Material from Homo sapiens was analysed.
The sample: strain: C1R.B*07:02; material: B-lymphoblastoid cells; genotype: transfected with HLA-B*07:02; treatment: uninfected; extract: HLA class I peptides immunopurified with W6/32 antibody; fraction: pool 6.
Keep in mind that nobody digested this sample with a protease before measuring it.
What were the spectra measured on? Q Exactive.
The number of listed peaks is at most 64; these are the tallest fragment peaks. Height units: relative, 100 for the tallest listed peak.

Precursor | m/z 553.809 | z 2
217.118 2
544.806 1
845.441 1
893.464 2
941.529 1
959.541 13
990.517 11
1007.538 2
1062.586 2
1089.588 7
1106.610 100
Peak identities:
1007.538,y8
941.529,b8
893.464,y7-NH3
990.517,y8-NH3
544.806,prec-H2O++
1106.610,prec
First choice: VPFRRPSTF, 0.90
Mods: none
Molecular formula: C52H79N15O12
Calculated monoisotopic mass: 1105.6033 Da
Explained intensity: 83%
Organism: Homo sapiens
Neutral mass: 1105.603 Da
Stretches of unproven order: P2-T8